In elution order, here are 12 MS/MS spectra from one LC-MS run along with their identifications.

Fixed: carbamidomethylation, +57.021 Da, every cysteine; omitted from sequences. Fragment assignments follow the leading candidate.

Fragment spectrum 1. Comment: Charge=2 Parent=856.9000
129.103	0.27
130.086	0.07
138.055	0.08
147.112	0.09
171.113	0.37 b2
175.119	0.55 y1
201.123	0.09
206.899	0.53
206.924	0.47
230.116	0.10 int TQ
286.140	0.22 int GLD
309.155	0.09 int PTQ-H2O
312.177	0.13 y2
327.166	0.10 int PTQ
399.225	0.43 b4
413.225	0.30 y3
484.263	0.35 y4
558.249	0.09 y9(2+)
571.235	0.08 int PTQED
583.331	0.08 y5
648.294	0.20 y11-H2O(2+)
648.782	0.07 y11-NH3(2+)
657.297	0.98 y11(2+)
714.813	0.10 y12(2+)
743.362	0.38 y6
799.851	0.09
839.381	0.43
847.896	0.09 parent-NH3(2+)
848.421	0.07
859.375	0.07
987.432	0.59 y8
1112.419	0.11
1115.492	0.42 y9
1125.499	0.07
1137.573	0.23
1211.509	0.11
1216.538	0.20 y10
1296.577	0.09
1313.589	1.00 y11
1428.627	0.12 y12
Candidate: LGLDPTQEDCVATHR as its M+1 isotope [probable]
Share of listed intensity explained: 71%
Protein: Hexokinase-2 (HK2, P52789)
Organism: Homo sapiens

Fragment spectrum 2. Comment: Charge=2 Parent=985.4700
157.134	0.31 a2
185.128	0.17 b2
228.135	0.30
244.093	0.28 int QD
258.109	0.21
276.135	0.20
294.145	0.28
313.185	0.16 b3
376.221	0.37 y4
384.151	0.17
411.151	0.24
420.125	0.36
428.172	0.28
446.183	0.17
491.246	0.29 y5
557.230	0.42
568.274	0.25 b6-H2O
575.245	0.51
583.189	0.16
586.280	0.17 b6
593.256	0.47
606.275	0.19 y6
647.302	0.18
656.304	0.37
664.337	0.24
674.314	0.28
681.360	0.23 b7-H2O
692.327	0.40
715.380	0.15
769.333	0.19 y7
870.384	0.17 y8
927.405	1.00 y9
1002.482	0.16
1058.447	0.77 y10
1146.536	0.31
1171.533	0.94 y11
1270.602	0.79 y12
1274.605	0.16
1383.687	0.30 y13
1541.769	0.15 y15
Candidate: AIQDGTIVLMGTYDDGATK as its M+1 isotope [probable]
Share of listed intensity explained: 53%
Protein: Protein FAM3C (FAM3C, Q92520)
Organism: Homo sapiens

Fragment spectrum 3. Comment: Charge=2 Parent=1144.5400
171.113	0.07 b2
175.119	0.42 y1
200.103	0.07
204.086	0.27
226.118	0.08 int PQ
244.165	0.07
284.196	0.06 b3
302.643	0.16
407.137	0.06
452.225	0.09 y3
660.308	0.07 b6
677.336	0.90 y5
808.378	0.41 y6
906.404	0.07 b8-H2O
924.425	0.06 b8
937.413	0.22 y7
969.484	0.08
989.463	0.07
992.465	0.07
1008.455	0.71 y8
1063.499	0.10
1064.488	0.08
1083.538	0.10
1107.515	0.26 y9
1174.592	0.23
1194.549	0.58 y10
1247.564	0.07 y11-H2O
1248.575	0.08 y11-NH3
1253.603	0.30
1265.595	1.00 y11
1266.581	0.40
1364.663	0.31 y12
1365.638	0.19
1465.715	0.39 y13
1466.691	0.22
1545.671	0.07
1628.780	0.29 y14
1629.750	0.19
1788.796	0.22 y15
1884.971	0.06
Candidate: VALSECYTVASVAEMPQNYR [confident]
Mass error: +1.8 ppm
Share of listed intensity explained: 70%
Protein: E3 ubiquitin/ISG15 ligase TRIM25 (TRIM25, Q14258)
Organism: Homo sapiens

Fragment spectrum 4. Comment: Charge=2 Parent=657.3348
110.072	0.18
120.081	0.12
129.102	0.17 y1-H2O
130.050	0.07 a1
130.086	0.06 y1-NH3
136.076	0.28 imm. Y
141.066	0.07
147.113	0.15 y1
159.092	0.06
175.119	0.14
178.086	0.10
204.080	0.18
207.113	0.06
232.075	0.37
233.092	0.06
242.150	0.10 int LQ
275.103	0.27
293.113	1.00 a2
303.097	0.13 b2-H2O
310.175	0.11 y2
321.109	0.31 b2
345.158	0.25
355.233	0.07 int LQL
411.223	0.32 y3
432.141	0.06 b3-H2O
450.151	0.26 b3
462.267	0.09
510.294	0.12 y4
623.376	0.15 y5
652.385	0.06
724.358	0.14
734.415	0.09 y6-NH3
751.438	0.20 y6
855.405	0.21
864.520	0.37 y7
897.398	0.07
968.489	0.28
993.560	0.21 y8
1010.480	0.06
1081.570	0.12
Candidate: [Acetyl]-DYELQLVTYK [confident]
Mass error: -0.0 ppm
Share of listed intensity explained: 59%
Protein: Plectin (PLEC, Q15149)
Organism: Homo sapiens

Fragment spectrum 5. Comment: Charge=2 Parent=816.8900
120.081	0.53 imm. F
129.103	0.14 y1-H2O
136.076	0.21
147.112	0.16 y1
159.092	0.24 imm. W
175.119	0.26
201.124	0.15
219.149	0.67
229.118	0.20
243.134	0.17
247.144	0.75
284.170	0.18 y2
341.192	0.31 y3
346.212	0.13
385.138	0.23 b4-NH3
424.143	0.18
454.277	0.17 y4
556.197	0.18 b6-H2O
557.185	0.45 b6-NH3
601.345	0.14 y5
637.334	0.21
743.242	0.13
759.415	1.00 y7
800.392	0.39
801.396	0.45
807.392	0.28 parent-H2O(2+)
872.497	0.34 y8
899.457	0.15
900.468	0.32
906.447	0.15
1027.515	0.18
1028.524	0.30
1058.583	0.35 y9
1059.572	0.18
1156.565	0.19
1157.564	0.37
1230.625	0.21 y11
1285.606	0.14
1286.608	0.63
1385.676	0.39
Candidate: QGDTGDWIGTFLGHK as its M+1 isotope [probable]
Share of listed intensity explained: 42%
Protein: Serine-threonine kinase receptor-associated protein (STRAP, Q9Y3F4)
Organism: Homo sapiens
Apparently also in the isolation window: VFVEEQVYSEFVR [z=2] - y1 = 175.119, b2 = 247.144, b3 = 346.212, y5 = 637.334, y6 = 800.392, y7 = 899.457, y8 = 1027.515, y9 = 1156.565, y10 = 1285.606

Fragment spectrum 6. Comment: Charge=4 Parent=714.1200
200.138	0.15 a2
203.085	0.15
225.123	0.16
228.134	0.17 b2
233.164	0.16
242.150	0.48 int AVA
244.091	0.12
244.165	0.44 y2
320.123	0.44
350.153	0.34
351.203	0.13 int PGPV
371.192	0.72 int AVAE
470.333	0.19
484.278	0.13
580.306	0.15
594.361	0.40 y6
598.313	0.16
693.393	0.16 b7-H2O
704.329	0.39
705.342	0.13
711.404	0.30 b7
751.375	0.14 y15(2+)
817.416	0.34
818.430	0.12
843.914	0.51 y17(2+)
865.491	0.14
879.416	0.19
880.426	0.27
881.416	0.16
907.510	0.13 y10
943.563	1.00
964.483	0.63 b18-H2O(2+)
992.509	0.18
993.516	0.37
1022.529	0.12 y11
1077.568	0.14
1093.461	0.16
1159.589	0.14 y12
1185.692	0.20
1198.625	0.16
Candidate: QVAVAELLENVGQVNEHDGGAQPGPVPK as its M+1 isotope [probable]
Share of listed intensity explained: 44%
Protein: Wolframin (WFS1, O76024)
Organism: Homo sapiens

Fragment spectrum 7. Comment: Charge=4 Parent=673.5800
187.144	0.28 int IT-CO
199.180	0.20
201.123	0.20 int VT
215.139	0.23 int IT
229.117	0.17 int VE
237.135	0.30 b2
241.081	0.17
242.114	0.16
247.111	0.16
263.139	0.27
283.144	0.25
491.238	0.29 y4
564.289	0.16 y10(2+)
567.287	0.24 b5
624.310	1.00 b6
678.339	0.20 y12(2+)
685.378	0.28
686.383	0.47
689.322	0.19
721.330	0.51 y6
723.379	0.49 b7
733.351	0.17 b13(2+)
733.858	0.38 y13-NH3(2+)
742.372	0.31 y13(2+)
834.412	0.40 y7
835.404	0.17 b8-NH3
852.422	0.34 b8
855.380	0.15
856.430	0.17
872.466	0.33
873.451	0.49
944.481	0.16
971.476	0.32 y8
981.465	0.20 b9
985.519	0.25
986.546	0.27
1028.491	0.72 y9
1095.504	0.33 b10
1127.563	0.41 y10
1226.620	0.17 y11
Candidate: HVTTQGVEENIQEVVGHITEGVCR [confident]
Mass error: -6.4 ppm
Share of listed intensity explained: 67%
Protein: Conserved oligomeric Golgi complex subunit 6 (COG6, Q9Y2V7)
Organism: Homo sapiens

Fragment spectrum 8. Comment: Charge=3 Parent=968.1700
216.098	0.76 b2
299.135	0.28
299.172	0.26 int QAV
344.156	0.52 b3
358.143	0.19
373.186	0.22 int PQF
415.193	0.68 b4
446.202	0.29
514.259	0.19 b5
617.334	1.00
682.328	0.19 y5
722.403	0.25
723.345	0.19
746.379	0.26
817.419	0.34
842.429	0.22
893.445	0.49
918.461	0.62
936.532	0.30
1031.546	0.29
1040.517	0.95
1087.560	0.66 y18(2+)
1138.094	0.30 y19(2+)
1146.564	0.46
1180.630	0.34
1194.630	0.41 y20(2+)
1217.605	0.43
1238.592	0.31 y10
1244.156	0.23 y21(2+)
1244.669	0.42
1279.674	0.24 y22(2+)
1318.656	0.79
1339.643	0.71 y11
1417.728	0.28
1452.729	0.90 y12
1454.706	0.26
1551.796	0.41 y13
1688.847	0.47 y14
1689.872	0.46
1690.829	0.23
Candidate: SQQAVLTPQFLHVITSNNLQCFTVR as its M+1 isotope [probable]
Share of listed intensity explained: 44%
Protein: BLOC-2 complex member HPS3 (HPS3, Q969F9)
Organism: Homo sapiens

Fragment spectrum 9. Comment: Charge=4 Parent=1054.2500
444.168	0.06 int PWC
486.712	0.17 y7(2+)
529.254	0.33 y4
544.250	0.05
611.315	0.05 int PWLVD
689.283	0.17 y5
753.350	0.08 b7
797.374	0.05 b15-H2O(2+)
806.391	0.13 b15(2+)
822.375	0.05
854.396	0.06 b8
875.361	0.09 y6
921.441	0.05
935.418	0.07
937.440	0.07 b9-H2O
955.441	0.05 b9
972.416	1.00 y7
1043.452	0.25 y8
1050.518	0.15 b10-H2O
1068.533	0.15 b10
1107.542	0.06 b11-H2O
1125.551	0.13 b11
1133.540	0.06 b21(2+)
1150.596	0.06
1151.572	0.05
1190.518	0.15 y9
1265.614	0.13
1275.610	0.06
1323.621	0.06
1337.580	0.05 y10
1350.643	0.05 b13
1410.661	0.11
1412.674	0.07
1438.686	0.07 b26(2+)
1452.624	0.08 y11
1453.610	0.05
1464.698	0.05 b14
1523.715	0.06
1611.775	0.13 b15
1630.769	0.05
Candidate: ESVNSHVTTLGPQNFPANDKEPWLVDFFAPWCPPCR as its M+1 isotope [probable]
Share of listed intensity explained: 80%
Protein: DnaJ homolog subfamily C member 10 (DNAJC10, Q8IXB1)
Organism: Homo sapiens

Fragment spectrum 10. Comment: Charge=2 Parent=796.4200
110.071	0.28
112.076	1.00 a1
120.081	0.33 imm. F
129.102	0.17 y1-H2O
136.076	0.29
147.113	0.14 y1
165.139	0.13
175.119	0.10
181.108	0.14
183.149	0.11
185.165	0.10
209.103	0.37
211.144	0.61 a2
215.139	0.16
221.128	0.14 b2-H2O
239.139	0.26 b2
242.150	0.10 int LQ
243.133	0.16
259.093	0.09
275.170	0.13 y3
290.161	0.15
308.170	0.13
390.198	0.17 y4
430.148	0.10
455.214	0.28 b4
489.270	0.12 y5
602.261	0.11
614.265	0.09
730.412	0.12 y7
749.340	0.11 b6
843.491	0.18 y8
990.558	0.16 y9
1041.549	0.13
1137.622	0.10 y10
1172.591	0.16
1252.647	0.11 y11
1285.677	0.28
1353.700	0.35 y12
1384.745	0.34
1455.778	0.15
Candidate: [Acetyl]-PVTDFFLQLVDAGK [confident]
Mass error: -2.5 ppm
Share of listed intensity explained: 56%
Protein: Leucine-rich PPR motif-containing protein, mitochondrial (LRPPRC, P42704)
Organism: Homo sapiens

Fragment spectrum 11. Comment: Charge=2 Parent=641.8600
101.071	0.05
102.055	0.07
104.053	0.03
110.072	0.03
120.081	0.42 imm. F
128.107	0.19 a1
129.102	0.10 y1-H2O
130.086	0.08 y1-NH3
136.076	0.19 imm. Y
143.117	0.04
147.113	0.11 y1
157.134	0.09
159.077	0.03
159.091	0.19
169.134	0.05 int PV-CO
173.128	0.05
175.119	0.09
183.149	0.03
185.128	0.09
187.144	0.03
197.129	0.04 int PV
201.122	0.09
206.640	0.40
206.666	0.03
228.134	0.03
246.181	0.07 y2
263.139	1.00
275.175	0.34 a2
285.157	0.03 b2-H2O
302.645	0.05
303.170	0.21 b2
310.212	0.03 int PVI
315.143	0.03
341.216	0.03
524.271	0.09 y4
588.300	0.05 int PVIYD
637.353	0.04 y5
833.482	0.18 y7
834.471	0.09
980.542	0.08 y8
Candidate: [Acetyl]-LFFPVIYDVK [confident]
Mass error: +3.5 ppm
Share of listed intensity explained: 47%
Protein: CCR4-NOT transcription complex subunit 7 (CNOT7, Q9UIV1)
Organism: Homo sapiens

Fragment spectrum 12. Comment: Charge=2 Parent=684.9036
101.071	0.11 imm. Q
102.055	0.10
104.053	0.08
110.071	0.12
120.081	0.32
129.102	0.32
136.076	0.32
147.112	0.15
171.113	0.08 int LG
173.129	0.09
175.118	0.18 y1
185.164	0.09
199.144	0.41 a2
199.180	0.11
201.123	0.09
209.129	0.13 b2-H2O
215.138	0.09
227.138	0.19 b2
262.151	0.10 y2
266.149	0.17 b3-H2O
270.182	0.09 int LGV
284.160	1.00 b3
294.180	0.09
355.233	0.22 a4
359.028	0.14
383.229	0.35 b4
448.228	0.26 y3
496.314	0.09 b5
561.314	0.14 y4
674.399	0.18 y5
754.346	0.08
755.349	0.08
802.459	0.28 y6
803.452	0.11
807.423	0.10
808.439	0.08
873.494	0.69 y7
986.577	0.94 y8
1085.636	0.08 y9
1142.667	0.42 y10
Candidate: [Acetyl]-ALGVLAQLIWSR [confident]
Mass error: +0.1 ppm
Share of listed intensity explained: 71%
Protein: Citrate synthase, mitochondrial (CS, O75390)
Organism: Homo sapiens

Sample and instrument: The specimen is from Homo sapiens. Sample details: strain: OVISE; material: cultured cells; genotype: ARID1A mutant with tet-inducible wild-type ARID1A; treatment: doxycycline (ARID1A induction); dose: 1 µg/ml; time: 96 h; medium: RPMI 1640 with 10% fetal calf serum. Cleaved with trypsin. Fragmentation | HCD.